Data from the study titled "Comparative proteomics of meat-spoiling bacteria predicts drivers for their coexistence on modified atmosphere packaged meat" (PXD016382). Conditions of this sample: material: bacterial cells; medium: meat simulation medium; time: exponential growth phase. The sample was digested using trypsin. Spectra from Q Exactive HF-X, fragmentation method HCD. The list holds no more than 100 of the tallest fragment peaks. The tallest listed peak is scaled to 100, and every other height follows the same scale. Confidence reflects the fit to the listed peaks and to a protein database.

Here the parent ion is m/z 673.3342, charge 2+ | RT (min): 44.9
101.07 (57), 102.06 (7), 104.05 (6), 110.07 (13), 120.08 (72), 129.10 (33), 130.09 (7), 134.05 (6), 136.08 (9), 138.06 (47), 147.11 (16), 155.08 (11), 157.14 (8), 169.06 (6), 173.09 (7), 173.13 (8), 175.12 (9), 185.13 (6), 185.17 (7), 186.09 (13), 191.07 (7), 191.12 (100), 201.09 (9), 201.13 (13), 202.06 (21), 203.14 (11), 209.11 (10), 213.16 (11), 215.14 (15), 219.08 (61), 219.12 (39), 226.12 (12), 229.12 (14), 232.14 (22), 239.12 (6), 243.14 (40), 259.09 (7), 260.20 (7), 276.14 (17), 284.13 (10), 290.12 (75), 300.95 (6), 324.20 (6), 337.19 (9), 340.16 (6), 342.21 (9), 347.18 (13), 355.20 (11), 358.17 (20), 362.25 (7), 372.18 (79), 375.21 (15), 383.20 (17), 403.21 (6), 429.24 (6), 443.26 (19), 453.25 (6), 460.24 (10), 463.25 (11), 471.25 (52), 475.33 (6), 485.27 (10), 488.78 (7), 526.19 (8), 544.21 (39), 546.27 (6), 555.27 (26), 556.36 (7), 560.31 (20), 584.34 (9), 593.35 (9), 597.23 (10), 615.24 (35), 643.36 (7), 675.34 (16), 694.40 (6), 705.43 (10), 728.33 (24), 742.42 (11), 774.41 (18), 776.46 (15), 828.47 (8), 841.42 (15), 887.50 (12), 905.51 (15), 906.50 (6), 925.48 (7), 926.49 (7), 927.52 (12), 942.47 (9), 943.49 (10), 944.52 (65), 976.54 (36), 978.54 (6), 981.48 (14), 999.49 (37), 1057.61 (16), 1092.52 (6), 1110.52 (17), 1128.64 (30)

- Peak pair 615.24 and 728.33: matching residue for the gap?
  They sit 113.09 apart, and that matches leucine or isoleucine (L/I) (residue mass 113.08).

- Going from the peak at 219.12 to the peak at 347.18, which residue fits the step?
  The interval measures 128.06 and matches glutamine (Q), residue mass 128.06.

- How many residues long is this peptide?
  Length: 13 residues.

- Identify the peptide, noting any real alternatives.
  AFQGTLLAHTDGD [99%]

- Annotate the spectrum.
  m/z 134.05: y1
m/z 191.07: y2
m/z 544.21: y5
m/z 615.24: y6
m/z 728.33: y7
m/z 841.42: y8
m/z 942.47: y9
m/z 999.49: y10
m/z 219.12: b2
m/z 347.18: b3
m/z 526.19: y5-18
m/z 981.48: y10-18
m/z 1110.52: y11-17
m/z 555.27: y11-18^2
m/z 191.12: a2
m/z 101.07: imm Q
m/z 110.07: imm H
m/z 120.08: imm F

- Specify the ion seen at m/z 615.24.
  That peak, m/z 615.24, is y6: the last 6 residues (AHTDGD), charge 1+.